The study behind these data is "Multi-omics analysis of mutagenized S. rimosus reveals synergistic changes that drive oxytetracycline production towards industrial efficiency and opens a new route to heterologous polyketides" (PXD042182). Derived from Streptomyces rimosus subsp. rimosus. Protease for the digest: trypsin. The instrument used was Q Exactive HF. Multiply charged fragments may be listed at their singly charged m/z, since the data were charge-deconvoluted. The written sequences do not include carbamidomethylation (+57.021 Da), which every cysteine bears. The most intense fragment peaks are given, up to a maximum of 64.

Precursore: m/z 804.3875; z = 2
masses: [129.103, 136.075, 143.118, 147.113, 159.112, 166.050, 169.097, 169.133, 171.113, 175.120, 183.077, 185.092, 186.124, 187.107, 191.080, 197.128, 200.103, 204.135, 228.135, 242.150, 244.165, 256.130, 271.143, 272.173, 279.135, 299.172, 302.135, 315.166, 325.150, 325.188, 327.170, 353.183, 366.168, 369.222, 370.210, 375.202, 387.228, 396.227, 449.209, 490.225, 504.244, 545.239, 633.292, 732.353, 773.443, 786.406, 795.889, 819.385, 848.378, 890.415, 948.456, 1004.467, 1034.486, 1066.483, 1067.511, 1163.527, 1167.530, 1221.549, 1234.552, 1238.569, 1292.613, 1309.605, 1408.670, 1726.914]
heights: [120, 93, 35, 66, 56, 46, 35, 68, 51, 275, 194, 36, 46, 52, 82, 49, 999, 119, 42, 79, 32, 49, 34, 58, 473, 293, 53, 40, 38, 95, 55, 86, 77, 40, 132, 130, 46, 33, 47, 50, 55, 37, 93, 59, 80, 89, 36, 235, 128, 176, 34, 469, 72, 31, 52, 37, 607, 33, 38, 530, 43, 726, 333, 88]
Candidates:
* AQVAAYNASVEEAER	0.99
Molecular formula: C67H106N20O26 | Theoretical neutral mass: 1606.7587 Da | Matched intensity: 69% | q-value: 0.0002 | Protein match: Uncharacterized protein (SRIMR7_32120, A0ABY3Z9I7) | Location: 256-270 | Protein's organism: Streptomyces rimosus
Matched peaks: Y immonium at 136.075, internal VA-CO at 143.118, internal SV-CO at 159.112, internal SV-H2O at 169.097, internal VA at 171.113, y1 at 175.120, b2-NH3 at 183.077, internal SV at 187.107, b2 at 200.103, internal QV at 228.135, internal VAA at 242.150, b3 at 299.172, b4-NH3 at 353.183, b4 at 370.210, y3 at 375.202, y4 at 504.244, y5 at 633.292, y6 at 732.353, y7 at 819.385, y8 at 890.415, y9 at 1004.467, y10 at 1167.530, y11-NH3 at 1221.549, y11 at 1238.569, y12 at 1309.605, y13 at 1408.670